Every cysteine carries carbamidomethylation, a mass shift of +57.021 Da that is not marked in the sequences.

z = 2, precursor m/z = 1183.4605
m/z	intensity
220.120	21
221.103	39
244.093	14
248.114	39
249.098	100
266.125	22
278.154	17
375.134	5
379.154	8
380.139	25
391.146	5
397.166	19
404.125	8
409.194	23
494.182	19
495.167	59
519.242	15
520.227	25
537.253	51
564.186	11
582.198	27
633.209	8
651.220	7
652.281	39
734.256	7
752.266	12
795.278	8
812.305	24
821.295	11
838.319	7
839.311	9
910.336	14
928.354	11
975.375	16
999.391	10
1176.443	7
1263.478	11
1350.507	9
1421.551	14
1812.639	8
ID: QHMDSSTSAASSSNYCN[Deamidated]QMMK
Confidence in the match: almost certain, 99%
Not ruled out: -
Calculated monoisotopic mass: 2364.9079 Da
Explained intensity: 81%
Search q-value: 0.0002
From protein: Ribonuclease pancreatic (RNASE1, P61823)
Protein positions: 37-57
Taxon: Bos taurus
Measured neutral mass: 2364.906 Da
Order not shown by the fragments: Q1-H2, D4-A9, S13-N14, M20-K21
Fragment assignments: {"b2-NH3": 249.10, "b4-NH3": 495.17, "y4": 537.25, "y5": 652.28, "b2-H2O": 248.11, "b5-NH3": 582.20, "y4-NH3": 520.23, "b3-NH3": 380.14, "y6": 812.31, "y3": 409.19, "b2": 266.13, "b3": 397.17, "b4-H2O": 494.18, "y2": 278.15, "y7": 975.38, "y4-H2O": 519.24, "y12": 1421.55, "internal-N[Deamidated]Q": 244.09, "y10": 1263.48, "b9-NH3": 928.35, "b10-NH3": 999.39, "y11": 1350.51, "y6-NH3": 795.28, "internal-CN[Deamidated]Q": 404.13, "b17-NH3": 1812.64, "b3-H2O": 379.15, "y9": 1176.44, "internal-N[Deamidated]QM": 375.13, "internal-QMM": 391.15}

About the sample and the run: The sample was obtained from Homo sapiens. Experimental condition: strain: SupT1; material: virion RNA interactome capture eluate (oligo(dT) capture of purified viral particles). Proteolysis was carried out with trypsin. MS/MS acquired on Q Exactive. Fragments with a clear isotope pattern were recalculated as singly charged ions.